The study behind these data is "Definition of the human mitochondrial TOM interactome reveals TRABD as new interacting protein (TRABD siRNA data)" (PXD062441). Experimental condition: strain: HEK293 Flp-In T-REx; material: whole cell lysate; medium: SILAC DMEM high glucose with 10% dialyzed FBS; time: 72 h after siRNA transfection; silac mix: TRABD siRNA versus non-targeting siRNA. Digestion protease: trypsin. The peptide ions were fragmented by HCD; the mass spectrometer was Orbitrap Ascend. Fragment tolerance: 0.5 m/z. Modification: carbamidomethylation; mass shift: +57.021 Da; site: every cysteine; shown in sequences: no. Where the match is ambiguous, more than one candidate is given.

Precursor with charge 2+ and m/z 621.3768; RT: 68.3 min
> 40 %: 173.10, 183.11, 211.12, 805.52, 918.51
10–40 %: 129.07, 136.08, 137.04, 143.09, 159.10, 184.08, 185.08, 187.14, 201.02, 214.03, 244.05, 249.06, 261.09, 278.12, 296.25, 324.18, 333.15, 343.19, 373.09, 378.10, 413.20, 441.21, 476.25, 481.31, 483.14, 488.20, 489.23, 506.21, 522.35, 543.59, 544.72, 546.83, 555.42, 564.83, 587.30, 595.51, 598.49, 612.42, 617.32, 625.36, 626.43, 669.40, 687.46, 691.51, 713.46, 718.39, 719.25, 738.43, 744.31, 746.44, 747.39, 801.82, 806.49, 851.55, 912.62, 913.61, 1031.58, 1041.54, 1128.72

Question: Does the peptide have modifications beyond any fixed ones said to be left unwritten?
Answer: Yes. Reportable: a heavy SILAC label on R11.

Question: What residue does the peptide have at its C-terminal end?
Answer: R, arginine.

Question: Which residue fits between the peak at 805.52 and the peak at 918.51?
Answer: A gap of 112.99 fits leucine or isoleucine (L/I), residue mass 113.08.

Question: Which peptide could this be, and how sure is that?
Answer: IPILSTFLTAR[Label:13C(6)15N(4)]
Certainty: high, 99%
Could also be: none in contention

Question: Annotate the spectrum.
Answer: 185.08 y1 | 617.32 y5 | 718.39 y6 | 805.52 y7 | 918.51 y8 | 1031.58 y9 | 1128.72 y10 | 564.83 y10^2+ | 211.12 b2 | 324.18 b3 | 625.36 b6 | 506.21 b5-H2O | 183.11 a2 | 296.25 a3 | 612.42 parent-H2O^2+ | 626.43 b6 iso1 | 719.25 y6 iso1 | 806.49 y7 iso1

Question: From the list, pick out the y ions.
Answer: y1, y5, y6, y7, y8, y9 and y10.

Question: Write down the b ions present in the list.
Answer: b2, b3 and b6.

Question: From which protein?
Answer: Neurochondrin (NCDN, Q9UBB6), residues 130 to 140.